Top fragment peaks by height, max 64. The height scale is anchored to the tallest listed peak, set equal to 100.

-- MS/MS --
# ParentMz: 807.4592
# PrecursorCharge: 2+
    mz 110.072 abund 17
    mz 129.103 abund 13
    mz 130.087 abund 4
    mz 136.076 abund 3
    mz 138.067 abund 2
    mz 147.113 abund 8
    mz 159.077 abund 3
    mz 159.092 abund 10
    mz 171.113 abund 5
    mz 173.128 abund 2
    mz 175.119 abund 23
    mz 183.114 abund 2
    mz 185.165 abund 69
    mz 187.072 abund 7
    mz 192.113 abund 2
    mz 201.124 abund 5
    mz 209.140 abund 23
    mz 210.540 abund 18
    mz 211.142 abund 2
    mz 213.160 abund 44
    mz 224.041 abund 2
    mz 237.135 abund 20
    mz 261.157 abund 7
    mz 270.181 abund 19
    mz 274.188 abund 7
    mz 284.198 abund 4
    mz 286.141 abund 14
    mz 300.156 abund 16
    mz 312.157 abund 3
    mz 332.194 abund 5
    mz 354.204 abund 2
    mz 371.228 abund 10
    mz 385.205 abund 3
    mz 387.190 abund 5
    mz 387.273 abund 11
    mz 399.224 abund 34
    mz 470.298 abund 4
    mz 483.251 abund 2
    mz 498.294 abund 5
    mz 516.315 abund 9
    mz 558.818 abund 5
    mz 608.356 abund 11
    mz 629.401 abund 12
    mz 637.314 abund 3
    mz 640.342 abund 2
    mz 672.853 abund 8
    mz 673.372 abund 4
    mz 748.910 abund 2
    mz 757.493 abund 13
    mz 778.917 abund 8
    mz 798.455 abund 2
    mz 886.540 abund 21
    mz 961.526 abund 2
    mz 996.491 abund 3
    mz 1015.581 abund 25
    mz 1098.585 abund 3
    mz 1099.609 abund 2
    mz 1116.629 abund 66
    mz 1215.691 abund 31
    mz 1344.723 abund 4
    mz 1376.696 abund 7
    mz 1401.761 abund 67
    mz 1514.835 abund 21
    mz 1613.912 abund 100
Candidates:
* VLGEVTEEKLEIVR [99%]
Share of listed intensity explained: 78%
Backbone bonds with an ion: 13 of 13
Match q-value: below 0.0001
From protein: GMP synthase [glutamine-hydrolyzing] (guaA, P29727)
Location: 400-413
Species: Bacillus subtilis
Measured neutral mass: 1612.904 Da
Stretches of unproven order: none
Peak annotations:
1613.91,p
185.17,a2
1401.76,y12
1116.63,y9
213.16,b2
399.22,b4
1215.69,y10
1015.58,y8
175.12,y1
1514.84,y13
886.54,y7
270.18,b3
300.16,int LGE
286.14,int GEV
757.49,y6
629.40,y5
387.27,y3
608.36,y10^2+
371.23,a4
516.32,y4
187.07,int GE
274.19,y2
558.82,y9^2+
387.19,int EEK
171.11,int LG
498.29,b5
201.12,int VT
470.30,a5
159.08,int GE-CO
183.11,int VT-H2O
1099.61,y9-NH3
173.13,int VT-CO
798.46,p-H2O^2+

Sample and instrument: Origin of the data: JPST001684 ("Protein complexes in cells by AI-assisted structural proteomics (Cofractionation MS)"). Species: Bacillus subtilis subsp. subtilis str. 168. Sample conditions: strain: 168. Protease for the digest: trypsin. The experiment used Q Exactive as its mass spectrometer.